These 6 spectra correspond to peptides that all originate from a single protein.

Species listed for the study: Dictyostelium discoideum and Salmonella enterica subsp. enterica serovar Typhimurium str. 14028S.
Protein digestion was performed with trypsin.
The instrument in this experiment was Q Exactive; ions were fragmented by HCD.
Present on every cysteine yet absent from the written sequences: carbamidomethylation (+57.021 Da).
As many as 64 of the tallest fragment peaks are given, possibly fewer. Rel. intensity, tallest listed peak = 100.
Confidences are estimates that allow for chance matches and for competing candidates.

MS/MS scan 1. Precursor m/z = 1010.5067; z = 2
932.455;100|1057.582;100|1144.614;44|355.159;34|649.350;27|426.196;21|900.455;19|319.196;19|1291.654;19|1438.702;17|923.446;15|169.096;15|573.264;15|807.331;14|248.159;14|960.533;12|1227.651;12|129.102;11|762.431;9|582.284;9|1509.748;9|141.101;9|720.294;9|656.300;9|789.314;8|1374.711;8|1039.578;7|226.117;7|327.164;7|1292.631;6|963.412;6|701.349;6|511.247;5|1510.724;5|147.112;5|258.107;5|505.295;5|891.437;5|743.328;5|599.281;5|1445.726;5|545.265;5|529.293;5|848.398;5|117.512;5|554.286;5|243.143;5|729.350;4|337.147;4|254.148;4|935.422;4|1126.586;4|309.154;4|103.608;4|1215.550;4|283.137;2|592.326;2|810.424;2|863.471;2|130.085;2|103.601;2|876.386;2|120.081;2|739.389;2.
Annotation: y1 +K at 147.11; y2 +T at 248.16; y3 +A at 319.20; y5 +SV at 505.30; y6 +S at 592.33; y7 +G at 649.35; y8 +L at 762.43; y9 +T at 863.47; y10 +P at 960.53; y11 +P at 1057.58; y11++ at 529.29; y12 +S at 1144.61; y13 +M(+15.99) at 1291.65; y15 +AF at 1509.75; y19++ at 932.46; b3 +GVP at 254.15; b6 +AGE at 511.25; b7 +A at 582.28; b8 +F at 729.35; b9 +M(+15.99) at 876.39; b10 +S at 963.41; y1-NH3 at 130.09; y11-H2O at 1039.58; y13-CH4SO at 1227.65; y14-CH4SO at 1374.71; y19-CH4SO++ at 900.46; y19-H2O++ at 923.45; a2 at 129.10; a7 at 554.29; a10 at 935.42; internal-PA-CO at 141.10; internal-PA at 169.10; internal-PAG at 226.12; internal-AGE at 258.11; internal-PAGE at 355.16; internal-PAGEA at 426.20; internal-PAGEAF at 573.26; imm(F) at 120.08
Possible identities:
* GVPAGEAFM(+15.99)SPPTLGSSVATK | 0.99

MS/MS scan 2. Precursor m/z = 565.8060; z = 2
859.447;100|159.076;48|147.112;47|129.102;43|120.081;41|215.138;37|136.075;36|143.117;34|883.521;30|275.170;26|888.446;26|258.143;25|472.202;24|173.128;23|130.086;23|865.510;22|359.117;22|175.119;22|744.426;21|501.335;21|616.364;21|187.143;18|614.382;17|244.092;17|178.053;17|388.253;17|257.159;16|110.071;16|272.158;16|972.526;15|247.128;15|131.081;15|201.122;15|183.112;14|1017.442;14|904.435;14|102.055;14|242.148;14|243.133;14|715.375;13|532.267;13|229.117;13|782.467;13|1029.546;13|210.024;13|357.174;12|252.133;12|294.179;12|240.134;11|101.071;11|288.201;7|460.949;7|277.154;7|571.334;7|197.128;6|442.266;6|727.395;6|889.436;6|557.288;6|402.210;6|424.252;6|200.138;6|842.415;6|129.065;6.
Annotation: y1 +K at 147.11; y2 +Q at 275.17; y3 +L at 388.25; y4 +L at 501.34; y5 +D at 616.36; y6 +Q at 744.43; y7 +D at 859.45; y8 +I at 972.53; y9 +G at 1029.55; b2 +TG at 159.08; b3 +I at 272.16; y1-H2O at 129.10; y1-NH3 at 130.09; y2-H2O at 257.16; y2-NH3 at 258.14; y6-NH3 at 727.40; y7-NH3 at 842.42; a2 at 131.08; prec-NH3++ at 557.29; internal-IDQ at 357.17; internal-DQD at 359.12; internal-IDQD at 472.20; imm(Q) at 101.07
Possible identities:
* TGIDQDLLQK | 0.99

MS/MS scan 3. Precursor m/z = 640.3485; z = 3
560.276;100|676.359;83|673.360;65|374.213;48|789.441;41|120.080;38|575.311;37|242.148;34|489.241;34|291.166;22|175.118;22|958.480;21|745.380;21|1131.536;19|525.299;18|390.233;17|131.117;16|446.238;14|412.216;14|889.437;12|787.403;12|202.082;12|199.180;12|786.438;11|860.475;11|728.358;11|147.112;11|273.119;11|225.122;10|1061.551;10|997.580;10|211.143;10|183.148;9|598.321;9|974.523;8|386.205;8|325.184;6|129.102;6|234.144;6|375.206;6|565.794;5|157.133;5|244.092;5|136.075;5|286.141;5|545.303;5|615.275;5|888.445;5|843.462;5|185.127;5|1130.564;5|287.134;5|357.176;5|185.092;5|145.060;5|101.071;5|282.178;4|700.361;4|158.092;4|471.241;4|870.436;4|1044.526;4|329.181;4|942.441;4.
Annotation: y1 +K at 147.11; y2 +S at 234.14; y3 +G at 291.17; y4 +V at 390.23; y6 +GQ at 575.31; y7 +T at 676.36; y8 +L at 789.44; y9 +A at 860.48; y10 +N at 974.52; y11 +S at 1061.55; b2 +LQ at 242.15; b5 +LEN at 598.32; b6 +F at 745.38; y1-H2O at 129.10; y11-NH3 at 1044.53; b2-NH3 at 225.12; b6-NH3 at 728.36; internal-SNA at 273.12; internal-TGQ at 287.13; internal-LEN at 357.18; imm(Q) at 101.07; imm(F) at 120.08
Possible identities:
* LQLENFLSNALTGQVGSK | 0.99
Likely also present: SPLNLFDTANGLIADAQR (3+, m/z 639.33): y1 at 175.12; b2 at 185.09; y3 at 374.21; b4 at 412.22; y4 at 489.24; b5 at 525.30; y5 at 560.28; y6 at 673.36; y7 at 786.44; y8 at 843.46; b8 at 888.45

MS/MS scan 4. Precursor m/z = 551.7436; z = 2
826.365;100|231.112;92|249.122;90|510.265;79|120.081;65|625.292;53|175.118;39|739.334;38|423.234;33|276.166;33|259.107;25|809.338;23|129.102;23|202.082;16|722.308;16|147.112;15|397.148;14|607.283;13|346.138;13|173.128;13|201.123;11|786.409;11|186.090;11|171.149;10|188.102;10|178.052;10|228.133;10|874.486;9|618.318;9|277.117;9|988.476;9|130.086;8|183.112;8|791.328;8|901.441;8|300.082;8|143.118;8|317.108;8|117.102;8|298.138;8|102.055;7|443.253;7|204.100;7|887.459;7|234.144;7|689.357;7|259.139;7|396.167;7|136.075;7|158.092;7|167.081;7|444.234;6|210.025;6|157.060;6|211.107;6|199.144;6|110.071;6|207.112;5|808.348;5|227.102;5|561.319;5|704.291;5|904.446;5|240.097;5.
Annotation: y1 +R at 175.12; y2 +T at 276.17; y3 +F at 423.23; y4 +S at 510.27; y5 +D at 625.29; y6 +N at 739.33; y7 +S at 826.37; b2 +EF at 277.12; y1-NH3 at 158.09; y2-NH3 at 259.14; y5-H2O at 607.28; y6-NH3 at 722.31; y7-H2O at 808.35; y7-NH3 at 809.34; b2-H2O at 259.11; b3-H2O at 346.14; a1 at 102.06; a2 at 249.12; internal-SN at 202.08; internal-SND at 317.11; imm(F) at 120.08
Possible identities:
* EFSNDSFTR | 0.99

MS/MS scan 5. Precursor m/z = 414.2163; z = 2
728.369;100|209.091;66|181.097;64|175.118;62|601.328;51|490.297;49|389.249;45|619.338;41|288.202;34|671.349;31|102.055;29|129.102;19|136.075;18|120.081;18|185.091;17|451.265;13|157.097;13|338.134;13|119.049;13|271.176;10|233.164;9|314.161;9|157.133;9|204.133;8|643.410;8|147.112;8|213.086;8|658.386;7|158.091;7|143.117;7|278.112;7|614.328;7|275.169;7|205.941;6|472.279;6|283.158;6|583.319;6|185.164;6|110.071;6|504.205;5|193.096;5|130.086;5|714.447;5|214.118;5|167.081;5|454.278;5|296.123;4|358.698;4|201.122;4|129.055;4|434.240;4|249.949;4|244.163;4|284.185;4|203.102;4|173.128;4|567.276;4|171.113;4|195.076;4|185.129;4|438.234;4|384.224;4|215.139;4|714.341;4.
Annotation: y1 +R at 175.12; y2 +L at 288.20; y3 +T at 389.25; y4 +T at 490.30; y5 +E at 619.34; y6++ +P at 358.70; b2 +(-17.03)-QP at 209.09; b3 +E at 338.13; y1-NH3 at 158.09; y2-NH3 at 271.18; y5-H2O at 601.33; a2 at 181.10; internal-TT-H2O at 185.09; internal-TT at 203.10; internal-TL at 215.14; imm(E) at 102.06
Possible identities:
* (-17.03)-QPETTLR | 0.99
Likely also present: VGGYYLR (2+, m/z 414.22): b2 at 157.10; b3 at 214.12; y3 at 451.27; y4 at 614.33; y5 at 671.35; y6 at 728.37

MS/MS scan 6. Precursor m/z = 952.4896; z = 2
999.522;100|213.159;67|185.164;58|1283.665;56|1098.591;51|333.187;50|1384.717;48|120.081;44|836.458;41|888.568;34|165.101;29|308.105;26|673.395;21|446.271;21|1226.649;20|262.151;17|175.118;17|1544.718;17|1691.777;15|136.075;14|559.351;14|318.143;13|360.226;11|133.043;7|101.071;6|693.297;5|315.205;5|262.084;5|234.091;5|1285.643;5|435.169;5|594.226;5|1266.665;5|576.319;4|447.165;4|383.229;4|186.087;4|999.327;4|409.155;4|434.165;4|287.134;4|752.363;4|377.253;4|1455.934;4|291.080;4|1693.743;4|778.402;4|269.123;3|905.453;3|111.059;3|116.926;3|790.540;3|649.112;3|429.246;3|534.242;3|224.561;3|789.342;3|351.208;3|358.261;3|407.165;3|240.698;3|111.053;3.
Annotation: y1 +R at 175.12; y2 +S at 262.15; y3 +A at 333.19; y4 +I at 446.27; y5 +L at 559.35; y6 +N at 673.40; y7 +Y at 836.46; y8 +Y at 999.52; y9 +V at 1098.59; y10 +Q at 1226.65; y11 +G at 1283.67; y12 +T at 1384.72; b2 +IV at 213.16; b3 +F at 360.23; b8 at 905.45; y4-NH3 at 429.25; a2 at 185.16; internal-GQ at 186.09; internal-CT-CO at 234.09; internal-CT at 262.08; internal-TGQ-H2O at 269.12; internal-TGQ at 287.13; internal-FC at 308.11; internal-FCT at 409.16; internal-CTGQ at 447.17; imm(Q) at 101.07; imm(F) at 120.08; imm(C(cam)) at 133.04; imm(Y) at 136.08
Possible identities:
* IVFCTGQVYYNLIASR | 0.99

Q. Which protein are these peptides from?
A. 2-oxoglutarate dehydrogenase, mitochondrial (ogdh, Q54JE4, Dictyostelium discoideum).

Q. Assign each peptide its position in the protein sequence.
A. GVPAGEAFMSPPTLGSSVATK (85-105), QPETTLR (188-194), TGIDQDLLQK (595-604), EFSNDSFTR (864-872), IVFCTGQVYYNLIASR (891-906), LQLENFLSNALTGQVGSK (996-1013).

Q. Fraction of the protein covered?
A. Sequence coverage: 81/1013 residues, 8%.